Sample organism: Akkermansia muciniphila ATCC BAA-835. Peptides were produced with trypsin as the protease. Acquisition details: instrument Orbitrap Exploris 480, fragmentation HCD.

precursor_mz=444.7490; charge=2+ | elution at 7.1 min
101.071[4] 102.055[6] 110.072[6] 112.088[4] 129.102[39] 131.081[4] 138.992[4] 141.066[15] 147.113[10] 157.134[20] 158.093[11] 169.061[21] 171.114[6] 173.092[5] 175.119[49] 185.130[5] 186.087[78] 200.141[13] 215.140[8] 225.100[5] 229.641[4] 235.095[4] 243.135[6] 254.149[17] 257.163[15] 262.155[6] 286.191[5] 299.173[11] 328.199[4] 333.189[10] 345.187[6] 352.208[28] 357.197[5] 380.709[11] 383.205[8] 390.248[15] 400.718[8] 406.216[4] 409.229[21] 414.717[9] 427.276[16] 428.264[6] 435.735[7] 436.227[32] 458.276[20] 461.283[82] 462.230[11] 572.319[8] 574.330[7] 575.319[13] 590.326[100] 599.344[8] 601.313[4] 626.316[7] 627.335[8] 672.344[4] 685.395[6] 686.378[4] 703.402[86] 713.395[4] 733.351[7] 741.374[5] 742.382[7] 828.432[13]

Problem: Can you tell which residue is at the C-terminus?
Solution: Lysine, written K.

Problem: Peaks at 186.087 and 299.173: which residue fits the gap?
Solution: The difference is 113.086, which corresponds to leucine or isoleucine (L/I), residue mass 113.084.

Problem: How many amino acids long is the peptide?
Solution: 8 residues long.

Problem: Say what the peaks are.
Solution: 147.113 -> y1 +K | 390.248 -> y3 +SR | 461.283 -> y4 +A | 590.326 -> y5 +E | 703.402 -> y6 +L | 352.208 -> y6²⁺ | 409.229 -> y7²⁺ +N | 186.087 -> b2 +AN | 299.173 -> b3 +L | 742.382 -> b7 | 129.102 -> y1-H2O | 286.191 -> y2-NH3 | 572.319 -> y5-H2O | 685.395 -> y6-H2O | 686.378 -> y6-NH3 | 400.718 -> y7-NH3²⁺ | 169.061 -> b2-NH3 | 158.093 -> a2 | 215.140 -> int(LE-CO) | 243.135 -> int(LE) | 102.055 -> imm. E | 112.088 -> imm. R-NH3

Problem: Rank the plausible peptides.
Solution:
1. ANLEASRK - very strong

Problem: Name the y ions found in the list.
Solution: y1, y3, y4, y5, y6 and y7.